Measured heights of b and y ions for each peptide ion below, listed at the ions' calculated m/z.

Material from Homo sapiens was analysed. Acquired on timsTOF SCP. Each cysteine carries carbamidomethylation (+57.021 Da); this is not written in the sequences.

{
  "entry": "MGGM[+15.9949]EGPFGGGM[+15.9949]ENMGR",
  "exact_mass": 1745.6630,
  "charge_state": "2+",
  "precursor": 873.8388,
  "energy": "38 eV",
  "mzs": [246.091, 363.181, 393.126, 477.224, 522.169, 579.190, 606.266, 676.243, 810.323, 823.311, 867.345, 880.333, 924.366, 1168.487, 1225.509],
  "intensities": [100, 94, 85, 50, 75, 75, 53, 39, 20, 43, 50, 69, 74, 40, 51],
  "label": ["b3", "y3", "b4", "y4", "b5", "b6", "y5", "b7", "y7", "b8", "y8", "b9", "y9", "y11", "y12"]
}

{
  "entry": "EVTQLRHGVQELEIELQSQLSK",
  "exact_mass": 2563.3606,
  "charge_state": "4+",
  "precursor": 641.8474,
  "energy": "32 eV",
  "mzs": [234.145, 345.693, 347.229, 461.249, 475.287, 510.783, 523.298, 562.320, 574.812, 639.333, 690.378, 695.875, 727.410, 760.397, 803.462, 816.939, 850.957, 864.469, 881.460, 932.505, 938.002, 1020.559, 1109.577],
  "intensities": [30, 39, 39, 40, 21, 38, 20, 21, 23, 30, 14, 41, 17, 100, 22, 36, 33, 17, 30, 40, 23, 18, 13],
  "label": ["y2", "y6++", "y3", "b8++", "y4", "b9++", "y9++", "y5", "b10++", "b11++", "y6", "b12++", "b6", "b13++", "y7", "b14++", "y15++", "b7", "b15++", "y8", "b16++", "b9", "b19++"]
}

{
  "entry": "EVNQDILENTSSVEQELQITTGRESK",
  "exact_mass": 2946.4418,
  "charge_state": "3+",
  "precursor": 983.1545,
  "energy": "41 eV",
  "mzs": [339.182, 343.161, 389.706, 471.220, 510.278, 586.247, 677.358, 695.370, 699.331, 778.405, 812.415, 852.942, 891.489, 896.458, 941.457, 1004.003, 1068.524, 1125.066, 1156.548, 1181.608, 1239.122, 1303.151, 1360.173],
  "intensities": [100, 89, 14, 51, 97, 45, 54, 61, 24, 37, 73, 57, 34, 64, 38, 63, 81, 61, 25, 67, 57, 73, 32],
  "label": ["y6++", "b3", "y7++", "b4", "y9++", "b5", "y6", "y12++", "b6", "y7", "b7", "y15++", "y8", "y16++", "b8", "y18++", "y19++", "y20++", "b10", "y21++", "y22++", "y23++", "y24++"]
}

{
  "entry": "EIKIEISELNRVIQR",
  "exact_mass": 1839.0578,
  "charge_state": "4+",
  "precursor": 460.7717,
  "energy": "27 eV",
  "mzs": [303.178, 371.229, 393.241, 416.262, 449.783, 484.313, 514.304, 515.330, 557.820, 613.356, 614.362, 726.440, 735.425, 769.451, 942.514],
  "intensities": [32, 27, 38, 32, 32, 26, 36, 30, 100, 19, 37, 15, 31, 24, 14],
  "label": ["y2", "b3", "y6++", "y3", "y7++", "b4", "y8++", "y4", "y9++", "b5", "y10++", "b6", "y12++", "b13++", "b8"]
}

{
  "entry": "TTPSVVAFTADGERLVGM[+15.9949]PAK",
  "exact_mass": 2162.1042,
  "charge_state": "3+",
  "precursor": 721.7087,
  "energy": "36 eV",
  "mzs": [315.203, 387.187, 462.238, 486.256, 519.260, 537.292, 585.324, 618.328, 630.324, 680.848, 754.382, 773.399, 789.901, 839.435, 887.513, 888.969, 932.485, 981.012, 1073.577],
  "intensities": [60, 40, 24, 55, 33, 55, 19, 40, 40, 44, 100, 17, 75, 95, 49, 38, 46, 88, 21],
  "label": ["y3", "b4", "y4", "b5", "y5", "y10++", "b6", "y6", "y12++", "y13++", "y14++", "b15++", "y15++", "y16++", "y8", "y17++", "y18++", "y19++", "y10"]
}

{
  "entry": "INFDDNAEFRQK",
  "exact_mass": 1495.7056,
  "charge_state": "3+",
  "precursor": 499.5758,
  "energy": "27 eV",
  "mzs": [389.714, 431.272, 446.735, 504.249, 561.762, 578.341, 635.297, 675.807, 692.318, 707.383, 778.421, 892.464, 1007.490, 1122.517],
  "intensities": [44, 30, 31, 58, 59, 40, 100, 33, 54, 54, 46, 54, 45, 36],
  "label": ["y6++", "y3", "y7++", "y8++", "y9++", "y4", "y10++", "b11++", "y11++", "y5", "y6", "y7", "y8", "y9"]
}

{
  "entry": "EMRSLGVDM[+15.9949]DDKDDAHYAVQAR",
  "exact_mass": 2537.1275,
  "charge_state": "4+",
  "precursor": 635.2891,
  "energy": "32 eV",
  "mzs": [354.195, 374.215, 417.191, 422.725, 458.243, 473.283, 504.223, 515.757, 544.320, 617.308, 674.329, 694.831, 707.383, 752.345, 754.821, 773.397, 812.335, 847.853, 888.424],
  "intensities": [100, 81, 62, 56, 69, 28, 57, 58, 65, 12, 38, 83, 81, 64, 52, 13, 79, 43, 46],
  "label": ["y6++", "y3", "b3", "y7++", "y8++", "y4", "b4", "y9++", "y5", "b5", "b6", "y12++", "y6", "y13++", "b13++", "b7", "b14++", "b15++", "b8"]
}

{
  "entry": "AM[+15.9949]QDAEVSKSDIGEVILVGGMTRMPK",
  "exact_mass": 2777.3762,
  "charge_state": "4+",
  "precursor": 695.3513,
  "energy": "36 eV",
  "mzs": [244.166, 410.712, 439.223, 462.165, 488.757, 531.307, 533.202, 601.841, 632.355, 662.245, 715.897, 739.327, 744.407, 761.313, 763.395, 800.949, 820.417, 877.438, 901.979, 966.026, 976.507, 1009.542, 1089.591, 1178.499],
  "intensities": [72, 94, 57, 54, 100, 34, 46, 73, 44, 42, 50, 49, 28, 49, 34, 38, 7, 65, 53, 34, 36, 54, 21, 15],
  "label": ["y2", "y7++", "y8++", "b4", "y9++", "y4", "b5", "y11++", "y5", "b6", "y13++", "b14++", "y14++", "b7", "y6", "y15++", "y7", "y8", "y17++", "y18++", "y9", "y19++", "y10", "b11"]
}

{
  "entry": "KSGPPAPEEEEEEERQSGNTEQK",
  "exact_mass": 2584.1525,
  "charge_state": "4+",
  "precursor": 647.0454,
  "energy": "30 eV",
  "mzs": [216.134, 370.208, 538.298, 576.264, 635.351, 640.786, 653.305, 717.826, 763.358, 764.394, 782.348, 846.869, 847.879, 893.436, 911.390, 911.908, 975.912, 1024.438, 1157.009],
  "intensities": [84, 68, 47, 100, 40, 47, 38, 16, 52, 38, 67, 69, 54, 44, 89, 55, 79, 65, 6],
  "label": ["b2", "b4", "b6", "b11++", "b7", "b12++", "y11++", "y12++", "y7", "b8", "y13++", "y14++", "b15++", "b9", "y15++", "b16++", "y16++", "y17++", "y20++"]
}